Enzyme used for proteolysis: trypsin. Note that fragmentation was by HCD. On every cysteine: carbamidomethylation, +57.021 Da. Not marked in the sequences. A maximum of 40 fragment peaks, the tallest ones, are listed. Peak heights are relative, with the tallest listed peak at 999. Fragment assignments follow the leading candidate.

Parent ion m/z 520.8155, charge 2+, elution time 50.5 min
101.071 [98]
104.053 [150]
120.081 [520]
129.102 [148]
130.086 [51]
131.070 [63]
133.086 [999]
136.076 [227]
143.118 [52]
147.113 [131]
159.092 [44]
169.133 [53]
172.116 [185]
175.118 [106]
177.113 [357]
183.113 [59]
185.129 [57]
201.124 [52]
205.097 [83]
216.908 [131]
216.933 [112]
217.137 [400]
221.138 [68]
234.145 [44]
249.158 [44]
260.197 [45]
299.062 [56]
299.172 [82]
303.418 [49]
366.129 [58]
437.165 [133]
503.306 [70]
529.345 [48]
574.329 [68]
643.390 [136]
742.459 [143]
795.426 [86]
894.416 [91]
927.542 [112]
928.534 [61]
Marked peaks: imm. Q at 101.071; a2 at 143.118; y1 at 175.118; b3 at 299.172; y4 at 529.345; y5 at 643.390; y6 at 742.459; y8 at 927.542
Plausible peptides:
#1 IGQVNLQLR (high)
Modified residues: none
Calculated monoisotopic mass: 1039.6138 Da
Mass error: +2.5 ppm
Share of listed intensity explained: 14%
Backbone bonds with an ion: 5 of 8
Precursor neutral mass: 1039.616 Da
Termini: one end was not made by the enzyme